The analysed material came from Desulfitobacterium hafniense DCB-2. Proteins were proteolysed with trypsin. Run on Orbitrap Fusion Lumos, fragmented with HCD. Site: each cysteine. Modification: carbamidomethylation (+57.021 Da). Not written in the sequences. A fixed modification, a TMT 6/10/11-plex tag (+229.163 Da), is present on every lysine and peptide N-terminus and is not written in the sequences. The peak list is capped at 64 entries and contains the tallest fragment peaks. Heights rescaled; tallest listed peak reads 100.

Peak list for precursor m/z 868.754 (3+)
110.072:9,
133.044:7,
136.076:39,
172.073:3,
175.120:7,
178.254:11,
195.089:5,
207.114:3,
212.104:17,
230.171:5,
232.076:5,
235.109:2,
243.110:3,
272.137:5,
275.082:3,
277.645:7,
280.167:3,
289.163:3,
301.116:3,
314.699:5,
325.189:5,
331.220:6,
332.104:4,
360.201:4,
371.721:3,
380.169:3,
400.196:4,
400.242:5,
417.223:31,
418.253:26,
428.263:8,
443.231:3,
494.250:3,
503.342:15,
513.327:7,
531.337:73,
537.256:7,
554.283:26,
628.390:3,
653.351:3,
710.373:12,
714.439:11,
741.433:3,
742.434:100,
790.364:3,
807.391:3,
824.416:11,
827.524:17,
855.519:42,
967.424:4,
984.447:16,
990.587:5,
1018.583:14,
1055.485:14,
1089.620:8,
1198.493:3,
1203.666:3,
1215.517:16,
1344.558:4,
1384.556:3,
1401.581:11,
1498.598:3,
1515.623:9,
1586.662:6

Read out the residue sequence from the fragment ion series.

Precursor (3+) at m/z 868.754: neutral mass 2603.240 Da.

y ions, from the C-terminus, starting at water plus a proton (19.018):
y1 175.120: +156.102 = R
y2 289.163: +114.043 = N
y3 360.201: +71.038 = A
y4 417.223: +57.022 = G
y5 554.283: +137.060 = H
y6 653.351: +99.068 = V
y7 710.373: +57.022 = G
y8 824.416: +114.043 = N
y9 984.447: +160.031 = C(+57.02)
y10 1055.485: +71.038 = A
y11 1215.517: +160.032 = C(+57.02)
y12 1344.558: +129.041 = E
y13 1401.581: +57.023 = G
y14 1515.623: +114.042 = N
y15 1586.662: +71.039 = A
Last y ion to MH+: 1017.59 = an unresolved gap

b ladder from the N-terminus, baseline proton = 1.007:
b1 331.220: +330.213 = T with the terminal +229.16
b2 418.253: +87.033 = S
b3 531.337: +113.084 = L/I
b4 628.390: +97.053 = P
b5 742.434: +114.044 = N
b6 855.519: +113.085 = L/I
b7 1018.583: +163.064 = Y
b8 1089.620: +71.037 = A
b9 1203.666: +114.046 = N

Match: TSLPNLYANGECACNGVHGANR, calculated mass 2603.217 Da. Note that the steps do not separate L from I.

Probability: 99%
Annotated peaks: b5 at 742.434, b3 at 531.337, b6 at 855.519, imm. Y at 136.076, y4 at 417.223, b2 at 418.253, y5 at 554.283, PN internal at 212.104, a6 at 827.524, y9 at 984.447, y11 at 1215.517, a3 at 503.342, b7 at 1018.583, y10 at 1055.485, y7 at 710.373, y13 at 1401.581, y8 at 824.416, a5 at 714.439, imm. H at 110.072, y14 at 1515.623, b8 at 1089.620, y1 at 175.120, y5-NH3 at 537.256, y5++ at 277.645, b3-H2O at 513.327, imm. C(cam) at 133.044, y15 at 1586.662, b1 at 331.220, LPN internal at 325.189, HG internal at 195.089, whole tag at 230.171, b2-H2O at 400.242, y2-NH3 at 272.137, CA internal at 232.076, a7 at 990.587, CNG internal at 332.104, y9-NH3 at 967.424, y4-NH3 at 400.196, y12 at 1344.558, y3 at 360.201, y11-NH3 at 1198.493, y8-NH3 at 807.391, b9 at 1203.666, y6 at 653.351, y14-NH3 at 1498.598, b4 at 628.390, NG internal at 172.073, HGAN internal at 380.169, ANG internal at 243.110, YA-CO internal at 207.114, CN internal at 275.082, y2 at 289.163, y13-NH3 at 1384.556, NGE internal at 301.116, YA internal at 235.109